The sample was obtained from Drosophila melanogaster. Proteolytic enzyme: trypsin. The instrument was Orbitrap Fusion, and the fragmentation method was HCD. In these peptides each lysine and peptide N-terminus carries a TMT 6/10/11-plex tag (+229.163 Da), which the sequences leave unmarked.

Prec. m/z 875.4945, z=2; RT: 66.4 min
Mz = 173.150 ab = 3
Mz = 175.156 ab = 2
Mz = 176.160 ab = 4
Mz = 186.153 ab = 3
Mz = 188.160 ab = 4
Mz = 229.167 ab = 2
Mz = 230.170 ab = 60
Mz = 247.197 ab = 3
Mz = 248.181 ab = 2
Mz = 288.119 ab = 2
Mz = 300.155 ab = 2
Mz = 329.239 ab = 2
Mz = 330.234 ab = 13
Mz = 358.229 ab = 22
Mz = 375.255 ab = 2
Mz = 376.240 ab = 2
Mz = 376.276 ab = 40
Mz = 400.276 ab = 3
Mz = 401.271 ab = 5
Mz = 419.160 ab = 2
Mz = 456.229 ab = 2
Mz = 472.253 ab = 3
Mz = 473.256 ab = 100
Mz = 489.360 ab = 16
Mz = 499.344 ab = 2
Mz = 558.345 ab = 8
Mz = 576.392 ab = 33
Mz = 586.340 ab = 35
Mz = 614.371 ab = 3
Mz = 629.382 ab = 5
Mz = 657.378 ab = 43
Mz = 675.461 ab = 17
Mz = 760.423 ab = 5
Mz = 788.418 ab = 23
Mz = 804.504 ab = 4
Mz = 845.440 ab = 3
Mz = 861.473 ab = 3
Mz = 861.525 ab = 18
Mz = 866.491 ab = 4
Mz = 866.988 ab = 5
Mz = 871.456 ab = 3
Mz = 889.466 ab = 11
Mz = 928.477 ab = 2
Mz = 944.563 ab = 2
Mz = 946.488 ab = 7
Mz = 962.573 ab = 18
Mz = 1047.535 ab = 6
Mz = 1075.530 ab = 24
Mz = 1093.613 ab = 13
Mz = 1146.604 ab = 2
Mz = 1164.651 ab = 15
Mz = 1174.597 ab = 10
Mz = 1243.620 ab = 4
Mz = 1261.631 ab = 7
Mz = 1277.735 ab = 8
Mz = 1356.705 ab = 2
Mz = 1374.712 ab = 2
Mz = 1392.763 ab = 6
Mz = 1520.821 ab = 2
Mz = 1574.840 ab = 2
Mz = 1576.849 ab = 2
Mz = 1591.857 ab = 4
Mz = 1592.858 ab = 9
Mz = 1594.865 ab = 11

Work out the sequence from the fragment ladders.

For precursor m/z 875.4945 and charge 2+: neutral mass 1748.974 Da.

The y-ion series, read from the C-terminus, with a start of 19.018 (water plus a proton):
y1 376.276: +357.258 = K(+229.16)
y2 489.360: +113.084 = L/I
y3 576.392: +87.032 = S
y4 675.461: +99.069 = V
y5 804.504: +129.043 = E
y6 861.525: +57.021 = G
y7 962.573: +101.048 = T
y8 1093.613: +131.040 = M
y9 1164.651: +71.038 = A
y10 1277.735: +113.084 = L/I
y11 1392.763: +115.028 = D
MH+ - last y ion: 357.22 = Q with the terminal +229.16

From a start of one proton (1.007), the b ions read from the N-terminal end:
b1 358.229: +357.222 = Q with the terminal +229.16
b2 473.256: +115.027 = D
b3 586.340: +113.084 = L/I
b4 657.378: +71.038 = A
b5 788.418: +131.040 = M
b6 889.466: +101.048 = T
b7 946.488: +57.022 = G
b8 1075.530: +129.042 = E
b9 1174.597: +99.067 = V
b10 1261.631: +87.034 = S
b11 1374.712: +113.081 = L/I
From the final b ion to the whole peptide (MH+ minus water): 357.26 = K(+229.16)

We match the spectrum to QDIAMTGEVSLK, calculated mass 1748.975 Da. Caveat: nothing in these steps tells L from I.

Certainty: confident, 99%
Identified fragments:
mz,ion
230.170,whole tag
288.119,internal TGE
300.155,internal DIA
330.234,a1
358.229,b1
376.276,y1
419.160,internal MTGE
456.229,b2-NH3
473.256,b2
489.360,y2
558.345,a3
576.392,y3
586.340,b3
629.382,a4
657.378,b4
675.461,y4
760.423,a5
788.418,b5
804.504,y5
861.473,a6
861.525,y6
866.491,precursor-H2O++
866.988,precursor-NH3++
871.456,b6-H2O
889.466,b6
928.477,b7-H2O
944.563,y7-H2O
946.488,b7
962.573,y7
1047.535,a8
1075.530,b8
1093.613,y8
1146.604,a9
1164.651,y9
1174.597,b9
1243.620,b10-H2O
1261.631,b10
1277.735,y10
1356.705,b11-H2O
1374.712,b11
1392.763,y11